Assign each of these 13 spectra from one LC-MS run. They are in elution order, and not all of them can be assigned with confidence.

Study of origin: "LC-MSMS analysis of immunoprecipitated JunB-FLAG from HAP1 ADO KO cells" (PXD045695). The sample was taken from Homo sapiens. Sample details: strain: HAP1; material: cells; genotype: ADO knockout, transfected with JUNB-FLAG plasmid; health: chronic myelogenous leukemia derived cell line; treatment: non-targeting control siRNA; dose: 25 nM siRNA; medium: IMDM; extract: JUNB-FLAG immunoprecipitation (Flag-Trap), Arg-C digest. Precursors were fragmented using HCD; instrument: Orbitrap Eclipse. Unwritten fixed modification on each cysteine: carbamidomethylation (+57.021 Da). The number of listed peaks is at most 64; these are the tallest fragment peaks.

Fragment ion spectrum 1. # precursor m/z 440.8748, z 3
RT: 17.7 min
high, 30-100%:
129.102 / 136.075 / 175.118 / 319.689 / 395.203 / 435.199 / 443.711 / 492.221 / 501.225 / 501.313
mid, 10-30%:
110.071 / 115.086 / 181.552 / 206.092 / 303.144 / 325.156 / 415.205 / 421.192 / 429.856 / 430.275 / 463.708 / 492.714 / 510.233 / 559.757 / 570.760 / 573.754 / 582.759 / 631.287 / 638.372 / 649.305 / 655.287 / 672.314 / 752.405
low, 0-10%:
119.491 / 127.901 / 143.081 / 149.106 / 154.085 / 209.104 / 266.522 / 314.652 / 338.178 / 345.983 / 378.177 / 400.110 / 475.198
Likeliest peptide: YRDGYRDGYR - 0.99
Molecular formula: C57H81N19O18; Calculated monoisotopic mass: 1319.6007 Da; Precursor mass error: +1.4 ppm
Peak identities:
* 136.075 = Y immonium
* 175.118 = y1
* 303.144 = b2-NH3
* 325.156 = y5-NH3(2+)
* 338.178 = y2
* 378.177 = y3-NH3
* 395.203 = y3
* 415.205 = y6(2+)
* 435.199 = b3
* 443.711 = y7(2+)
* 463.708 = b7(2+)
* 475.198 = b4-NH3
* 492.221 = b4
* 492.714 = y8-NH3(2+)
* 501.225 = y8(2+)
* 510.233 = y4
* 570.760 = y9-NH3(2+)
* 573.754 = b9(2+)
* 649.305 = y5-NH3
* 655.287 = b5

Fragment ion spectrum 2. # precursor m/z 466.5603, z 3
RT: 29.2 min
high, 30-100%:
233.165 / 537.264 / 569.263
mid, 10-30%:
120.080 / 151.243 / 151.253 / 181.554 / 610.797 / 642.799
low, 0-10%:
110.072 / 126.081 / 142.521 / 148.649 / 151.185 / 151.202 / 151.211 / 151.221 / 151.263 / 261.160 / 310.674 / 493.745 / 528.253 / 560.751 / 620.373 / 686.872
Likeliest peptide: IEQQGGFTFENK - 0.65
Peak identities:
* 120.080 = F immonium
* 261.160 = y2
* 537.264 = y4
* 569.263 = y10-H2O(2+)
* 642.799 = y11(2+)

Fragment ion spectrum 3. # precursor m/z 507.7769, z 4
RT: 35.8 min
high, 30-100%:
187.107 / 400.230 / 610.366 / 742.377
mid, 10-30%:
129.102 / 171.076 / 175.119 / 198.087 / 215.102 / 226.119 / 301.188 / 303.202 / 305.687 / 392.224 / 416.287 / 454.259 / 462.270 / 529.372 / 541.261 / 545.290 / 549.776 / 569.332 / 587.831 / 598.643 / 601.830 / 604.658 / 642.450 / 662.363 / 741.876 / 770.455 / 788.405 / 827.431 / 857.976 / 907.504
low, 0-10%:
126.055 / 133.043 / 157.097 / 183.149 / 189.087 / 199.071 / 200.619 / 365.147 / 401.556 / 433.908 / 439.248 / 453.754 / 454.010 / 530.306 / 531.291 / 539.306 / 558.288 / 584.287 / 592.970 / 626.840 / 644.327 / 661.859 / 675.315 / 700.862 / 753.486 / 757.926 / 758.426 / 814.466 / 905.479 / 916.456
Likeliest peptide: ESPSLASREGKYIPLPQR - 0.90
Molecular formula: C89H146N26O28; Calculated monoisotopic mass: 2027.0800 Da; Precursor mass error: -0.7 ppm
Peak identities:
* 175.119 = y1
* 189.087 = a2
* 199.071 = b2-H2O
* 200.619 = y3(2+)
* 305.687 = y5(2+)
* 400.230 = y3
* 462.270 = GKYI internal
* 610.366 = y5
* 700.862 = b13-H2O(2+)
* 757.926 = y13(2+)
* 758.426 = y13(2+) iso1
* 814.466 = y14(2+)
* 857.976 = y15(2+)

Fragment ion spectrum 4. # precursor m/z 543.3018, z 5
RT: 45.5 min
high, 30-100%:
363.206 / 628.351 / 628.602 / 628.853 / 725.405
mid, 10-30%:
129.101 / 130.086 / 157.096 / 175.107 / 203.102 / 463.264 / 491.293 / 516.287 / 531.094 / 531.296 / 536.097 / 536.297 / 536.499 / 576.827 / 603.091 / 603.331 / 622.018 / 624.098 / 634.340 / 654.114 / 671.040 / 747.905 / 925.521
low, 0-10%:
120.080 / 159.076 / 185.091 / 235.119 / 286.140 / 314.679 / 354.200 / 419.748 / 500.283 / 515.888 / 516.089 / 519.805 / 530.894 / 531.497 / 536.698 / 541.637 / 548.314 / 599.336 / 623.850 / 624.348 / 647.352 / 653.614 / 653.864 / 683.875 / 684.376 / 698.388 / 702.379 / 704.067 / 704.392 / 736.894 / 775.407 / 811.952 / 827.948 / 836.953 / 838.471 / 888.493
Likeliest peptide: TTTGNKVFGALKGAVDGGLSIPHSTKR - 0.99
Molecular formula: C118H198N36O37; Calculated monoisotopic mass: 2711.4719 Da; Precursor mass error: +0.3 ppm
Peak identities:
* 120.080 = F immonium
* 159.076 = TG internal
* 175.107 = a2
* 185.091 = b2-H2O
* 203.102 = b2
* 235.119 = PH internal
* 286.140 = b3-H2O
* 314.679 = y5(2+)
* 354.200 = y6-H2O(2+)
* 363.206 = y6(2+)
* 419.748 = y7(2+)
* 463.264 = y8(2+)
* 491.293 = y4
* 519.805 = y9(2+)
* 541.637 = y16(3+)
* 548.314 = y10(2+)
* 576.827 = y11(2+)
* 622.018 = y19(3+)
* 628.351 = y5
* 634.340 = y12(2+)
* 671.040 = y20(3+)
* 683.875 = y13(2+)
* 684.376 = y13(2+) iso1
* 702.379 = b7
* 704.067 = y21(3+)
* 725.405 = y6
* 747.905 = y15(2+)
* 811.952 = y16(2+)
* 925.521 = y8

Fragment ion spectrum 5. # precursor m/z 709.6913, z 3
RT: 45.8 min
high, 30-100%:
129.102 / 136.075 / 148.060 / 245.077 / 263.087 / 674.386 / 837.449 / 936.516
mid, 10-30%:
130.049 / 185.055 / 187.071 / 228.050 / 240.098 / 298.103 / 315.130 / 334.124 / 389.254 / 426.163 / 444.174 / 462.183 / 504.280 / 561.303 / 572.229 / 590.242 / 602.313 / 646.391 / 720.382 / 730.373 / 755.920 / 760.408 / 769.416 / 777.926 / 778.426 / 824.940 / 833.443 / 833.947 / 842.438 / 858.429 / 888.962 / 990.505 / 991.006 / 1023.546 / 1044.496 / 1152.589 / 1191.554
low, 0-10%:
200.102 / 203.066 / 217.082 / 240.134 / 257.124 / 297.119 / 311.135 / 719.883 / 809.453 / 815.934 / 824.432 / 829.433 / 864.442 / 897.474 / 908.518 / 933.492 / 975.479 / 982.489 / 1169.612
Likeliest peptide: KFLDGIYVSEKGTVQQADE - 0.99
Molecular formula: C94H147N23O33; Calculated monoisotopic mass: 2126.0532 Da; Precursor mass error: -0.5 ppm
Peak identities:
* 130.049 = y1-H2O
* 136.075 = Y immonium
* 148.060 = y1
* 187.071 = AD internal
* 200.102 = QA internal
* 217.082 = SE internal
* 245.077 = y2-H2O
* 257.124 = QQ internal
* 263.087 = y2
* 315.130 = QAD internal
* 334.124 = y3
* 389.254 = b3
* 444.174 = y4-H2O
* 462.183 = y4
* 504.280 = b4
* 561.303 = b5
* 572.229 = y5-H2O
* 590.242 = y5
* 646.391 = a6
* 674.386 = b6
* 719.883 = b13(2+)
* 760.408 = b14-H2O(2+)
* 769.416 = b14(2+)
* 809.453 = a7
* 824.432 = b15-H2O(2+)
* 824.940 = b15-NH3(2+)
* 833.443 = b15(2+)
* 833.947 = b15(2+) iso1
* 837.449 = b7
* 888.962 = b16-NH3(2+)
* 897.474 = b16(2+)
* 908.518 = a8
* 936.516 = b8
* 975.479 = y9
* 990.505 = b18(2+)
* 991.006 = b18(2+) iso1
* 1023.546 = b9
* 1152.589 = b10
* 1191.554 = y11

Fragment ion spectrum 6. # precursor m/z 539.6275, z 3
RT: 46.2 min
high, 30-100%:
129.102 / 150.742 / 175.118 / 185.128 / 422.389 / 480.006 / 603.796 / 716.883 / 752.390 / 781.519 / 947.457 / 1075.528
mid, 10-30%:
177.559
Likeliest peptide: LAILMKTAEENLDR - 0.90
Molecular formula: C69H121N19O23S; Calculated monoisotopic mass: 1615.8603 Da; Precursor mass error: +0.2 ppm
Peak identities:
* 175.118 = y1
* 185.128 = b2
* 603.796 = y10(2+)
* 716.883 = y12(2+)
* 752.390 = y13(2+)
* 947.457 = y8
* 1075.528 = y9

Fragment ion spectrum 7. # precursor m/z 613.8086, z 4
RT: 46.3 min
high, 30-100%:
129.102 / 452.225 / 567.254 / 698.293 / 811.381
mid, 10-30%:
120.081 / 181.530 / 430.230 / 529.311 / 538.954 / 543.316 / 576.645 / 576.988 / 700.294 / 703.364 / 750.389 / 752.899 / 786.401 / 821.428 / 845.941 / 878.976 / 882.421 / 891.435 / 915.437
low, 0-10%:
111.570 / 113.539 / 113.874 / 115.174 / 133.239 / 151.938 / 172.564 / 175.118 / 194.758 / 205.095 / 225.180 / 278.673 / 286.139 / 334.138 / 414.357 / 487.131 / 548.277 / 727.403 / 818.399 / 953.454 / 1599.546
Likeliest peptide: KVSDLENEAKKQEAAIMDYNR - 0.99
Molecular formula: C103H170N30O37S; Calculated monoisotopic mass: 2451.2064 Da; Precursor mass error: -0.4 ppm
Peak identities:
* 175.118 = y1
* 430.230 = b4
* 452.225 = y3
* 543.316 = b5
* 567.254 = y4
* 698.293 = y5
* 750.389 = b13(2+)
* 786.401 = b7
* 811.381 = y6
* 821.428 = b15(2+)
* 882.421 = y7
* 915.437 = b8
* 953.454 = y8

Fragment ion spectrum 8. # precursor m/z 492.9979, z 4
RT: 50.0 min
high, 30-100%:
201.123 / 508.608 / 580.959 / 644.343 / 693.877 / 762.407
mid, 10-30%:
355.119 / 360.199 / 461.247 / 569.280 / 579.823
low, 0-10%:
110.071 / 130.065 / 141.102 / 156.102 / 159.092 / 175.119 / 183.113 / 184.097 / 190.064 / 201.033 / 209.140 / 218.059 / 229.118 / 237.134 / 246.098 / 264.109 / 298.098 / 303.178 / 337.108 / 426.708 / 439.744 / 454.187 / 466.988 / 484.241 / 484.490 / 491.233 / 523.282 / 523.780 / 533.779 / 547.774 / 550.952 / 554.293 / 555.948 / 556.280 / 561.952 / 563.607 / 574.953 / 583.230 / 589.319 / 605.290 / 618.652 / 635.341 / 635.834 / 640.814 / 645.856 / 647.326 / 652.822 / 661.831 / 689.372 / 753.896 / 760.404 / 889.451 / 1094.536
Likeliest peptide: DLGCHVELRELWTGQR - 0.99
Molecular formula: C84H133N27O26S; Calculated monoisotopic mass: 1967.9636 Da; Precursor mass error: -0.6 ppm
Peak identities:
* 110.071 = H immonium
* 159.092 = W immonium
* 175.119 = y1
* 190.064 = GC-CO internal
* 201.123 = a2
* 209.140 = HV-CO internal
* 218.059 = GC internal
* 229.118 = b2
* 237.134 = HV internal
* 298.098 = CH internal
* 303.178 = y2
* 355.119 = GCH internal
* 360.199 = y3
* 454.187 = GCHV internal
* 461.247 = y4
* 508.608 = y12(3+)
* 523.282 = y8(2+)
* 523.780 = y8(2+) iso1
* 561.952 = y13(3+)
* 579.823 = y9(2+)
* 580.959 = y14(3+)
* 583.230 = b5
* 605.290 = b10(2+)
* 618.652 = y15(3+)
* 635.341 = y10-H2O(2+)
* 635.834 = y10-NH3(2+)
* 644.343 = y10(2+)
* 647.326 = y5
* 652.822 = b11-H2O(2+)
* 661.831 = b11(2+)
* 693.877 = y11(2+)
* 753.896 = y12-NH3(2+)
* 760.404 = y6
* 762.407 = y12(2+)
* 889.451 = y7

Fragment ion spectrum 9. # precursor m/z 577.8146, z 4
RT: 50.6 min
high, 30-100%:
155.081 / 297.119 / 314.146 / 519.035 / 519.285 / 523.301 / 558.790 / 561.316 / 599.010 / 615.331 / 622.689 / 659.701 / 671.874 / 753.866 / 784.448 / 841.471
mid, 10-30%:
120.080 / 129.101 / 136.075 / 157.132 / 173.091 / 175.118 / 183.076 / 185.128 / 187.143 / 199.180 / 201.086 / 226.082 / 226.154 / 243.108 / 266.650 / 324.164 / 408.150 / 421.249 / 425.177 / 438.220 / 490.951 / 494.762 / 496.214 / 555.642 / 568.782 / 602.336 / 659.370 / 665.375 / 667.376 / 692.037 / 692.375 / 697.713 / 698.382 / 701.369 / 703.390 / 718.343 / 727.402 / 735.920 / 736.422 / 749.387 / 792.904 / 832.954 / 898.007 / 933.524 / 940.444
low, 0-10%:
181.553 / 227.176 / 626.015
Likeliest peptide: EANQAINPKLLQLVEDRGSGR - 0.99
Molecular formula: C97H166N32O33; Calculated monoisotopic mass: 2307.2295 Da; Precursor mass error: -0.1 ppm
Peak identities:
* 157.132 = AI-CO internal
* 173.091 = a2
* 175.118 = y1
* 183.076 = b2-H2O
* 185.128 = AI internal
* 199.180 = LL-CO internal
* 201.086 = b2
* 226.154 = PK internal
* 227.176 = LL internal
* 243.108 = NQ internal
* 266.650 = y5(2+)
* 297.119 = b3-H2O
* 314.146 = ANQ internal
* 324.164 = y6(2+)
* 425.177 = b4-H2O
* 438.220 = y8(2+)
* 490.951 = y13(3+)
* 494.762 = y9(2+)
* 496.214 = b5-H2O
* 523.301 = y14(3+)
* 558.790 = y10(2+)
* 561.316 = y15(3+)
* 599.010 = y16(3+)
* 615.331 = y11(2+)
* 622.689 = y17(3+)
* 665.375 = y18(3+)
* 671.874 = y12(2+)
* 703.390 = y19(3+)
* 727.402 = y13-NH3(2+)
* 735.920 = y13(2+)
* 736.422 = y13(2+) iso1
* 784.448 = y14(2+)
* 832.954 = y15-NH3(2+)
* 841.471 = y15(2+)
* 898.007 = y16(2+)
* 933.524 = y17(2+)

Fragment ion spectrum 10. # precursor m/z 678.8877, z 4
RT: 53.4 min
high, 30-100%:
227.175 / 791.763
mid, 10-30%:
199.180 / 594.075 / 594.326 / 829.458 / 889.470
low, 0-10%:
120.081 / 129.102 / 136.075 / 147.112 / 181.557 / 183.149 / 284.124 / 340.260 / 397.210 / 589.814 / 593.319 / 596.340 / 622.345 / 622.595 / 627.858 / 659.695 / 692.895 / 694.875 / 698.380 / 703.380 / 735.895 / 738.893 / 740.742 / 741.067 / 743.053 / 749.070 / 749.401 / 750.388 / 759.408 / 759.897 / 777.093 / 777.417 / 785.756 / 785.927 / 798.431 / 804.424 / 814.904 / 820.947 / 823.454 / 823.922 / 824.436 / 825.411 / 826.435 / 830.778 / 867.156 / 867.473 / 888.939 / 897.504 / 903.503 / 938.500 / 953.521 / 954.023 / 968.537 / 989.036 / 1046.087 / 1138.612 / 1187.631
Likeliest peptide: LLLPGELAKHAVSEGTKAVTKYTSAK - 0.99
Molecular formula: C122H206N32O37; Calculated monoisotopic mass: 2711.5222 Da; Precursor mass error: -0.2 ppm
Peak identities:
* 129.102 = y1-H2O
* 136.075 = Y immonium
* 147.112 = y1
* 199.180 = a2
* 227.175 = b2
* 284.124 = PGE internal
* 340.260 = b3
* 397.210 = LPGE internal
* 593.319 = y17(3+)
* 594.075 = y23(4+)
* 594.326 = y23(4+) iso1
* 596.340 = PGELAK internal
* 622.345 = y24(4+)
* 622.595 = y24(4+) iso1
* 627.858 = y12(2+)
* 659.695 = y19(3+)
* 735.895 = y14(2+)
* 759.408 = y22(3+)
* 791.763 = y23(3+)
* 798.431 = y7
* 820.947 = y16(2+)
* 829.458 = y24(3+)
* 867.156 = y25(3+)
* 889.470 = y17(2+)
* 897.504 = y8
* 953.521 = y18(2+)
* 954.023 = y18(2+) iso1
* 968.537 = y9
* 989.036 = y19(2+)
* 1138.612 = y22(2+)

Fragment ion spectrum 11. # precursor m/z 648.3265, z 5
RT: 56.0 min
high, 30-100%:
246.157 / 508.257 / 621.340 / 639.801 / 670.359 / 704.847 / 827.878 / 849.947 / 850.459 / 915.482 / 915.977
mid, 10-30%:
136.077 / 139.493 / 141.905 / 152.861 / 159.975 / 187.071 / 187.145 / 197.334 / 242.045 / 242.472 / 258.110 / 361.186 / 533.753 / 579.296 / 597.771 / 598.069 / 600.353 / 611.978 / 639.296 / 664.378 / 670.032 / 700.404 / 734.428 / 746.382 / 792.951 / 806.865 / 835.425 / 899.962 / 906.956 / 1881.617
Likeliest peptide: CKEDEKYLQTIMDANAQSHKLIIFDAR - 0.90
Molecular formula: C140H225N39O45S2; Calculated monoisotopic mass: 3236.5958 Da; Precursor mass error: +0.1 ppm
Peak identities:
* 136.077 = Y immonium
* 187.071 = DA internal
* 246.157 = y2
* 361.186 = y3
* 508.257 = y4
* 533.753 = b8(2+)
* 597.771 = b9(2+)
* 600.353 = y10(2+)
* 621.340 = y5
* 639.296 = b10-H2O(2+)
* 639.801 = b10-NH3(2+)
* 664.378 = y11(2+)
* 704.847 = b11(2+)
* 734.428 = y6
* 827.878 = b13(2+)
* 849.947 = y15(2+)
* 906.956 = y16-NH3(2+)
* 915.482 = y16(2+)
* 915.977 = y16(2+) iso1

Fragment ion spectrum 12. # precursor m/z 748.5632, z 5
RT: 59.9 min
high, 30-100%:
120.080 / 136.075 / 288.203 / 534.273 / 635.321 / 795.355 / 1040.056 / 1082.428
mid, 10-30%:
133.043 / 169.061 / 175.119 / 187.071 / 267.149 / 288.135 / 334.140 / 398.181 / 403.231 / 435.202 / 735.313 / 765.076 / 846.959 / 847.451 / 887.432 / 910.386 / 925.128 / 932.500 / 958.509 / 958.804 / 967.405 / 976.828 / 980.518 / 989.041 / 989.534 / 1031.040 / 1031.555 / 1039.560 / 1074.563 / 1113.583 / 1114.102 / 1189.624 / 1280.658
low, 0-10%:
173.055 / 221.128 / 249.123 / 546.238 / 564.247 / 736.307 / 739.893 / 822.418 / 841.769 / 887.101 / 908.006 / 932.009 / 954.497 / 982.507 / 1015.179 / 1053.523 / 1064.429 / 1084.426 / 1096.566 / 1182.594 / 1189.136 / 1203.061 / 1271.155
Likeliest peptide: EGFFTNGLTLGAKKCSVIRDSLYVDGDCTMDIR - 0.90
Molecular formula: C160H256N44O53S3; Calculated monoisotopic mass: 3737.7852 Da; Precursor mass error: -1.5 ppm
Peak identities:
* 120.080 = F immonium
* 133.043 = C(cam) immonium
* 136.075 = Y immonium
* 169.061 = b2-H2O
* 173.055 = DG internal
* 175.119 = y1
* 187.071 = b2
* 221.128 = FT-CO internal
* 249.123 = FT internal
* 288.203 = y2
* 334.140 = b3
* 398.181 = y6(2+)
* 403.231 = y3
* 534.273 = y4
* 564.247 = b5-H2O
* 635.321 = y5
* 735.313 = b7-H2O
* 736.307 = b7-NH3
* 795.355 = y6
* 887.101 = y23(3+)
* 887.432 = y23(3+) iso1
* 910.386 = y7
* 967.405 = y8
* 1015.179 = y27(3+)
* 1031.555 = b19-H2O(2+)
* 1064.429 = y9-H2O
* 1082.428 = y9
* 1189.136 = b22-H2O(2+)
* 1189.624 = b22-NH3(2+)
* 1271.155 = b23-NH3(2+)

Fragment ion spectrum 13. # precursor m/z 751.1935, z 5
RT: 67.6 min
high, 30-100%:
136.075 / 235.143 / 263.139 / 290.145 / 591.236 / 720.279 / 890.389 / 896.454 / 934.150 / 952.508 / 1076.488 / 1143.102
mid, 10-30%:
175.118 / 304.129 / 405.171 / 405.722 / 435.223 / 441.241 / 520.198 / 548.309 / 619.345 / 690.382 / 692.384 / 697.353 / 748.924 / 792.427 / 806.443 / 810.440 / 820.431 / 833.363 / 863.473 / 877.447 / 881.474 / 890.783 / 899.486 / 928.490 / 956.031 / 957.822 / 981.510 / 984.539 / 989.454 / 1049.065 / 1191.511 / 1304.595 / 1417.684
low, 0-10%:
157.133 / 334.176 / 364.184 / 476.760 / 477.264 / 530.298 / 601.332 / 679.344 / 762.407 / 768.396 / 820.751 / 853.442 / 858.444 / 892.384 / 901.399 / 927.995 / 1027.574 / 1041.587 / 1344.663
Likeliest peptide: YVASYLLAALGGNSSPSAKDIKKILDSVGIEADDDR - 0.99
Molecular formula: C164H267N43O57; Calculated monoisotopic mass: 3750.9316 Da; Precursor mass error: -0.1 ppm
Peak identities:
* 136.075 = Y immonium
* 175.118 = y1
* 235.143 = a2
* 263.139 = b2
* 290.145 = y2
* 334.176 = b3
* 364.184 = SYL internal
* 405.171 = y3
* 435.223 = ASYL internal
* 520.198 = y4
* 591.236 = y5
* 679.344 = b6-H2O
* 697.353 = b6
* 720.279 = y6
* 762.407 = y21(3+)
* 792.427 = b7-H2O
* 810.440 = b7
* 820.431 = y23(3+)
* 833.363 = y7
* 858.444 = y24(3+)
* 863.473 = b8-H2O
* 877.447 = y25(3+)
* 881.474 = b8
* 890.389 = y8
* 896.454 = y26(3+)
* 934.150 = y27(3+)
* 952.508 = b9
* 957.822 = y28(3+)
* 981.510 = y29(3+)
* 989.454 = y9
* 1076.488 = y10
* 1143.102 = y21(2+)
* 1191.511 = y11
* 1304.595 = y12
* 1417.684 = y13